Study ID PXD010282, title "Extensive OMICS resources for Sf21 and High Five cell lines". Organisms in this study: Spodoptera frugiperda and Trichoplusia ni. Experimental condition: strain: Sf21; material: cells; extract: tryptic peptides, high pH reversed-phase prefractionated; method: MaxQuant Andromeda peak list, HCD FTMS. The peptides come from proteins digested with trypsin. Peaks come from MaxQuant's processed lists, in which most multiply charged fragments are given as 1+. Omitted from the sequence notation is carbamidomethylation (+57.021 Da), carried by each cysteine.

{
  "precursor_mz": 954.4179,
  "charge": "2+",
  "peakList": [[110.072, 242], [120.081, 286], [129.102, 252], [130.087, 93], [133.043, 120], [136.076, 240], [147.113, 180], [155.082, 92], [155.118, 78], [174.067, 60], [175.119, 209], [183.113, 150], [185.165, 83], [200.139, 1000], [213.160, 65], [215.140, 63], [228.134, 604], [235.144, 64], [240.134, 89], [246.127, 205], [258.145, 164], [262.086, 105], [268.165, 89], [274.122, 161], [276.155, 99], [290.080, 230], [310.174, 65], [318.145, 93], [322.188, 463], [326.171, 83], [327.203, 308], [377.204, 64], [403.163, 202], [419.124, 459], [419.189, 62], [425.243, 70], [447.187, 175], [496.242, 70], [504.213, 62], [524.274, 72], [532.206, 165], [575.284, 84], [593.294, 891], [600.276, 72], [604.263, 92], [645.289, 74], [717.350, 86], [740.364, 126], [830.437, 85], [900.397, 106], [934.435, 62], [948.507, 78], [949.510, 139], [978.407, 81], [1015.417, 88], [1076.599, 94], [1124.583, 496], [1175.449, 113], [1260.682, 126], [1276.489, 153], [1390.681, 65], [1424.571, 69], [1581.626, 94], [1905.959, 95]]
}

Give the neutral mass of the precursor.
1906.821 Da = 2 × (m/z − 1.00728).

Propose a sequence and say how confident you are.
NLVGTFTCDCFPGYEK
Match confidence: firm, 99%

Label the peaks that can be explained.
147.113 is y1, 276.155 is y2, 496.242 is y4, 593.294 is y5, 740.364 is y6, 900.397 is y7, 1015.417 is y8, 1175.449 is y9, 1276.489 is y10, 1581.626 is y13, 228.134 is b2, 327.203 is b3, 129.102 is y1-18, 130.087 is y1-17, 258.145 is y2-18, 575.284 is y5-18, 310.174 is b3-17, 200.139 is a2, 155.082 is internal PG, 185.165 is internal LV-28, 213.160 is internal LV, 262.086 is internal TC, 318.145 is internal PGY, 447.187 is internal PGYE, 120.081 is immonium F, 133.043 is immonium C(cam), 136.076 is immonium Y

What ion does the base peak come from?
m/z 200.139: a2, the first 2 residues (NL), charge 1+, minus CO.

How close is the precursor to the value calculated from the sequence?
From the calculated m/z, 954.4188, an error of -0.9 ppm follows.